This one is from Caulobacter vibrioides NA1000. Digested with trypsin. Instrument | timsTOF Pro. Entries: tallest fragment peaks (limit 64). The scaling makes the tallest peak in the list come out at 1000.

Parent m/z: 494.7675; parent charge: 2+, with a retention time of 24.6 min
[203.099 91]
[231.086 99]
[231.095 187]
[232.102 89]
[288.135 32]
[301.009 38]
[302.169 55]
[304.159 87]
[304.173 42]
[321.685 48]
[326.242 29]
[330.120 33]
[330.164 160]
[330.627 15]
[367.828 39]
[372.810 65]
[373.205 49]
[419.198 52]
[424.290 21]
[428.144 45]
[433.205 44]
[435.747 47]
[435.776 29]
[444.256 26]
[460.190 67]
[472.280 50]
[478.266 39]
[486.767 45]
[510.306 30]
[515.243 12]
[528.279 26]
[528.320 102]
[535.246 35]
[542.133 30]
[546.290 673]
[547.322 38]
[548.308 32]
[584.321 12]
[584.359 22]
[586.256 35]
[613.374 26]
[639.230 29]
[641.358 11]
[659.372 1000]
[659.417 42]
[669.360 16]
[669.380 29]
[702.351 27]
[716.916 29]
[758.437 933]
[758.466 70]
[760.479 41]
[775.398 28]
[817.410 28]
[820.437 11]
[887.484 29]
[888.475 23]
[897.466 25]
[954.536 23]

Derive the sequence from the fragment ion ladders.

The 2+ precursor at m/z 494.7675 corresponds to a neutral mass of 987.520 Da.

y-ion ladder, read starting at the C-terminus, from H2O plus a proton (19.018):
y2 304.159: +285.141 = a mass that would fit E + R, or V + W
y3 433.205: +129.046 = E
y4 546.290: +113.085 = L/I
y5 659.372: +113.082 = L/I
y6 758.437: +99.065 = V
y7 887.484: +129.047 = E
Mass difference, last y ion to MH+: 101.04 = T

b series, reading in from the N-terminus, initial value a proton (1.007):
b2 231.095: +230.088 = a mass that would fit E + T
b3 330.164: +99.069 = V

The steps fix TEVLLE{285.141}, where a mass stands for residues that they leave open. Leu and Ile weigh the same, so both are written L.

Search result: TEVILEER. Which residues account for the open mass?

ER weighs 285.144, for the gap of 285.141.
The whole peptide comes to 987.524 Da, against 987.520 measured.

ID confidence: 0.99
Ion assignments: 304.159 = y2+, 433.205 = y3+, 546.290 = y4+, 659.372 = y5+, 758.437 = y6+, 887.484 = y7+, 231.095 = b2+, 330.164 = b3+, 528.279 = y4-H2O+, 641.358 = y5-H2O+, 203.099 = a2+, 302.169 = a3+, 326.242 = int. VIL